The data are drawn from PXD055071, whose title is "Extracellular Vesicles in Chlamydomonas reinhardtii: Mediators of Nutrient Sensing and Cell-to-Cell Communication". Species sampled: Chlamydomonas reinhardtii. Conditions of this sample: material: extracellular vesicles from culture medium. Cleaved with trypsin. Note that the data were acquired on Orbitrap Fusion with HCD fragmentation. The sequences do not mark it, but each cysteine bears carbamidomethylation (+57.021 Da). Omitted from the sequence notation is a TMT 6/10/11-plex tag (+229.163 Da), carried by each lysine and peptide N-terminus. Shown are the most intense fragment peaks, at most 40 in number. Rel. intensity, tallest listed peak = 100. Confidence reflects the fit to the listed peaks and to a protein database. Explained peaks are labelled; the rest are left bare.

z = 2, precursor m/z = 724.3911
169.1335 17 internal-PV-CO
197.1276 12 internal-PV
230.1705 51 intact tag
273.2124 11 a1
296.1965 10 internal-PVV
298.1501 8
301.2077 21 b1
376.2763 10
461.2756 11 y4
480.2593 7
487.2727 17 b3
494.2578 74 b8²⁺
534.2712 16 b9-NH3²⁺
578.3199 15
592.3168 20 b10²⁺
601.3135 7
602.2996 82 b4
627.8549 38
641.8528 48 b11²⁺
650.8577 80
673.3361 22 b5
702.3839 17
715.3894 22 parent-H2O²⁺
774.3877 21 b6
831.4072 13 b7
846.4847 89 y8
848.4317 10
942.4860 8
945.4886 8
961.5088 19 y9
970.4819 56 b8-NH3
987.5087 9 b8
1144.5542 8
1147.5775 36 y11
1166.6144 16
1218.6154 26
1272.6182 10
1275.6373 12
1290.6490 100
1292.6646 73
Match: AGEDATGRPVVF - 99%
Calculated monoisotopic mass: 1446.7670 Da
Error: +0.5 ppm
Share of listed intensity explained: 60%
Protein's organism: Chlamydomonas reinhardtii
Precursor neutral mass: 1446.768 Da
Specificity: one end was not made by the enzyme
Order not shown by the fragments: G2-E3, P9-V10